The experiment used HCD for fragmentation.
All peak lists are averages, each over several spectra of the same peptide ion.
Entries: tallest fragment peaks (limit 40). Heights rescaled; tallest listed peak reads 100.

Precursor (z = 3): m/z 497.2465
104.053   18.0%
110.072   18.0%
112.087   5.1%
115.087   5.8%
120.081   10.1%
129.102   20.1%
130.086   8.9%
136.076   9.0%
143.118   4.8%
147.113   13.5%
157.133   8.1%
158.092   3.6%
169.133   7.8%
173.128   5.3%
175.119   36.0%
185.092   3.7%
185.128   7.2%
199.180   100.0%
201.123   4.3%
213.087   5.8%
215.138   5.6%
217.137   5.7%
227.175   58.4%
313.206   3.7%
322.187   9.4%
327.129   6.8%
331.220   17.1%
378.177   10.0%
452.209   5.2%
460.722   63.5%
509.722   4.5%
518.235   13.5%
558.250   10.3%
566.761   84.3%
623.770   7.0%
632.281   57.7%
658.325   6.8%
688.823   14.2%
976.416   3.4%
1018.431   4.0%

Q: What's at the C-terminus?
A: R (arginine).

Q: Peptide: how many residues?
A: Length: 12 residues.

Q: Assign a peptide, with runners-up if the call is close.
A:
1) LLMPDNMSQERR (99%)

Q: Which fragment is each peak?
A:
104.05	imm M
112.09	imm R-17
158.09	y1-17
175.12	y1
185.09	internal PD-28
199.18	a2
213.09	internal PD
227.18	b2
313.21	y2-18
327.13	internal PDN
331.22	y2
378.18	y9(3+)
452.21	y7-17(2+)
460.72	y7(2+)
509.72	y8-17(2+)
518.24	y8(2+)
558.25	y9-17(2+)
566.76	y9(2+)
623.77	y10-17(2+)
632.28	y10(2+)
688.82	y11(2+)
1018.43	y8-17